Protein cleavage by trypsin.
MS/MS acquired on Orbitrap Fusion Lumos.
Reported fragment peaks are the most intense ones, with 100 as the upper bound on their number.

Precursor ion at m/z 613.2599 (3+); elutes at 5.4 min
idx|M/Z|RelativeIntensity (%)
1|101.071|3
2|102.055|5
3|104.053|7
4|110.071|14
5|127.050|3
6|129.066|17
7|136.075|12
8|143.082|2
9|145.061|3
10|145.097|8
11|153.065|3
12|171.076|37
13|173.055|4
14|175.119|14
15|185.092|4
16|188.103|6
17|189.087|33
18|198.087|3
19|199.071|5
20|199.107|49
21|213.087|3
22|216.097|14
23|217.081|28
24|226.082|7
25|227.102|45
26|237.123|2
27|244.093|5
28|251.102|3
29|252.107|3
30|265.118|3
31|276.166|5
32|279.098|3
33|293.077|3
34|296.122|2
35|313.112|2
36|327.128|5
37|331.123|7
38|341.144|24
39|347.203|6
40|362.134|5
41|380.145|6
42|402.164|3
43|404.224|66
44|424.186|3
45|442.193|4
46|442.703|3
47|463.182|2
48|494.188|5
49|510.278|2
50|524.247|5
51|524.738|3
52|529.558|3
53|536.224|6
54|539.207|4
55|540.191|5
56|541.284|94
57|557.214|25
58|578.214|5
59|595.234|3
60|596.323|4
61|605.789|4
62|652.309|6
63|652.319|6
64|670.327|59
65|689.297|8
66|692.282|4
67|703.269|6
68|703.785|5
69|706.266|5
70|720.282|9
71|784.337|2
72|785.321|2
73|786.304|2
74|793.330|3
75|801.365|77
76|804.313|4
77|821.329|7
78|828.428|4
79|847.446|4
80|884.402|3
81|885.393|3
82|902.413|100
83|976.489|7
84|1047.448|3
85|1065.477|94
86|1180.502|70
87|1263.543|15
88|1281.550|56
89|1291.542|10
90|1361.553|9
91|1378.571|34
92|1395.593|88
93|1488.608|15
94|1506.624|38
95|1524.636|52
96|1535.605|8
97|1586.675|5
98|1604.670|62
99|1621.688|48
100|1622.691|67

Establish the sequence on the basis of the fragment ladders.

The uncharged mass of the precursor at m/z 613.2599 (3+) is 1836.758 Da.

y-ion ladder, read starting at the C-terminus, from H2O plus a proton (19.018):
y1 175.119: +156.101 = R
y2 276.166: +101.047 = T
y3 347.203: +71.037 = A
y4 404.224: +57.021 = G
y5 541.284: +137.060 = H
y6 670.327: +129.043 = E
y7 801.365: +131.038 = M
y8 902.413: +101.048 = T
y9 1065.477: +163.064 = Y
y10 1180.502: +115.025 = D
y11 1281.550: +101.048 = T
y12 1395.593: +114.043 = N
y13 1524.636: +129.043 = E
y14 1621.688: +97.052 = P
Delta mass, final y ion to intact peptide (MH+): 216.08 = possibly D + T, or E + S (order not shown)

b series, reading in from the N-terminus, initial value a proton (1.007):
b2 217.081: +216.074 = possibly D + T, or E + S (order not shown)
b 557.214: +340.133 = a stretch that the mass alone does not identify

Sequence with mass gaps: [216.074 Da]PENTDYTMEHGATR.

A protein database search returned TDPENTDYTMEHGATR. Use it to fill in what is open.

216.074: TD, 216.075 by calculation
The peptide's calculated mass is 1836.758 Da.

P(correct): 0.99
Interpreted peaks:
101.07 GA-CO internal
102.06 imm E
104.05 imm M
110.07 imm H
129.07 GA internal
136.08 imm Y
175.12 y1
185.09 DP-CO internal
188.10 NT-CO internal
189.09 a2
198.09 NT-H2O internal
199.07 b2-H2O
199.11 PE-CO internal
213.09 DP internal
216.10 NT internal
217.08 b2
226.08 EN-H2O internal
227.10 PE internal
237.12 YT-CO internal
244.09 EN internal
251.10 DY-CO internal
265.12 YT internal
276.17 y2
279.10 DY internal
296.12 b3-H2O
313.11 NTD-H2O internal
331.12 NTD internal
341.14 PEN internal
347.20 y3
362.13 TDY-H2O internal
380.15 TDY internal
404.22 y4
442.19 PENT internal
442.70 y8-H2O++
494.19 NTDY internal
539.21 b5-H2O
540.19 b5-NH3
541.28 y5
557.21 b5
652.32 y6-H2O
670.33 y6
689.30 y12-H2O++
720.28 PENTDY internal
784.34 y7-NH3
801.37 y7
884.40 y8-H2O
885.39 y8-NH3
902.41 y8
1065.48 y9
1180.50 y10
1263.54 y11-H2O
1281.55 y11
1378.57 y12-NH3
1395.59 y12
1506.62 y13-H2O
1524.64 y13
1604.67 y14-NH3
1621.69 y14
1622.69 y14 M+1